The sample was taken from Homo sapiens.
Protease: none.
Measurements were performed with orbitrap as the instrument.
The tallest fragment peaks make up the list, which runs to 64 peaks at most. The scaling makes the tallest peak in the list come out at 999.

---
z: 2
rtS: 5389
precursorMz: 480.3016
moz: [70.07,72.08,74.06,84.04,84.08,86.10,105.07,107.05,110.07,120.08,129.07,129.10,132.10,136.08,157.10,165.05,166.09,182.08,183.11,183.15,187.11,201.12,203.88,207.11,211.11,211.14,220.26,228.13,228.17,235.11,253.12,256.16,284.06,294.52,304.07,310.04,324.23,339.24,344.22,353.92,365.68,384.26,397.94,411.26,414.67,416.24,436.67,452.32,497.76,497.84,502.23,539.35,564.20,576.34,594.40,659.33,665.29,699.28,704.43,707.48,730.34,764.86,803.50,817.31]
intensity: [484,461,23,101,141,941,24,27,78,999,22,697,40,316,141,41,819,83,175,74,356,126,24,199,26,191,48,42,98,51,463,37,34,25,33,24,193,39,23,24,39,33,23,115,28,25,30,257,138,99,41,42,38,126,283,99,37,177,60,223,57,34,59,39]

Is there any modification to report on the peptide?
No modifications to list.

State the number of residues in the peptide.
Residues: 9.

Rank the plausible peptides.
GVVKPLLSF - high, 99%

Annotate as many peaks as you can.
70.07 immonium P, 72.08 immonium V, 84.08 immonium K-NH3, 86.10 immonium L/I, 120.08 immonium F, 129.10 a2, 157.10 b2, 166.09 y1, 183.11 internal LS-H2O, 183.15 internal PL-CO, 201.12 internal LS, 211.14 internal PL, 228.17 a3, 235.11 y2-H2O, 253.12 y2, 256.16 b3, 324.23 internal PLL, 339.24 internal KPL, 384.26 b4, 411.26 internal PLLS, 452.32 internal KPLL, 576.34 y5, 594.40 b6, 704.43 y6, 707.48 b7, 803.50 y7

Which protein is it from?
Importin subunit alpha-3 (KPNA4, O00629), residues 199 to 207; it is shared, with other genes numbering 1.

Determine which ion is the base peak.
m/z 120.08 corresponds to immonium F, i.e. the immonium ion of phenylalanine.

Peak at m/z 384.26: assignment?
m/z: 384.26 | Ion: b4 | Description: the first 4 residues (GVVK), charge 1+

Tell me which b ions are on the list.
b2, b3, b4, b6 and b7.